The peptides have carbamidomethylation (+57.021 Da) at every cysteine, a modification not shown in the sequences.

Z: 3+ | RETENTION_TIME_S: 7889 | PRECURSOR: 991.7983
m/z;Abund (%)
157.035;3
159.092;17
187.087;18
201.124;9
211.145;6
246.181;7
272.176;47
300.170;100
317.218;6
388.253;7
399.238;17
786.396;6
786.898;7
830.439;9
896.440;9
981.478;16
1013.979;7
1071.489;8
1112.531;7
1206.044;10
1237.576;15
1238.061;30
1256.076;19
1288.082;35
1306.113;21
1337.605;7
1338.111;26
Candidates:
  LWVTGEFDSM[+15.9949]GYPRPEFDADQGAAAVK [strong, 90%]
Modified residues: oxidation on M10
Chemical formula: C133H193N33O43S
Mass error: +2.7 ppm
Share of listed intensity explained: 64%
Bond coverage: 8 of 26
Protein: Uncharacterized protein (THAPSDRAFT_25840, B8CG97)
Position in protein: 135-161
Marked peaks: 300.17 (b2), 272.18 (a2), 1288.08 (y24 2+), 1256.08 (y24-CH4SO 2+), 159.09 (immonium W), 399.24 (b3), 830.44 (y9), 896.44 (y17 2+), 201.12 (int(VT)), 786.90 (y15 2+ isotope), 388.25 (y4), 1337.61 (y25 2+), 246.18 (y2), 317.22 (y3), 786.40 (y15 2+)

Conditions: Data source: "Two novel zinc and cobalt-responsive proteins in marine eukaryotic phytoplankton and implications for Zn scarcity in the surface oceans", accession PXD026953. Recorded for this sample: organism: Thalassiosira pseudonana; strain: CCMP1335; material: whole cells; treatment: cobalt added (no zinc); time: log phase; medium: EDTA-buffered trace metal seawater medium. Digestion: trypsin. The peptides were measured on Q Exactive.